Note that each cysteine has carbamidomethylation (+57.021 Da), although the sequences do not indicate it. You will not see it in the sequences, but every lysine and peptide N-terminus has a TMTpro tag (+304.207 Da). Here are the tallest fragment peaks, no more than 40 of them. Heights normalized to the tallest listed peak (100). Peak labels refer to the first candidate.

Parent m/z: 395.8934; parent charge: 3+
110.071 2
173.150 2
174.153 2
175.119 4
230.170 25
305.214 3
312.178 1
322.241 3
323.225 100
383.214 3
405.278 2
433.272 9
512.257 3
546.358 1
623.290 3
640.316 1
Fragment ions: y1 at 175.119, y2 at 312.178, y3 at 383.214, y4 at 512.257, y5 at 640.316, b1 at 433.272, b2 at 546.358, y5-NH3 at 623.290, a1 at 405.278, Imm-H at 110.071, cleaved tag at 305.214
ID: QLQEAHR
Certainty: secure, 99%
Modified residues: only the fixed ones | Elemental formula: C44[13C]7H85N15[15N]2O15 | Theoretical neutral mass: 1184.6587 Da | Explained intensity: 20% | Taxon: Homo sapiens | Measured neutral mass: 1184.658 Da

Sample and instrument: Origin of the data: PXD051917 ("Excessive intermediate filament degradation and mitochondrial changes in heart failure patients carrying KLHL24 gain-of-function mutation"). Derived from Homo sapiens. Protease used: trypsin. Fragmentation: HCD; instrument: Orbitrap Exploris 480.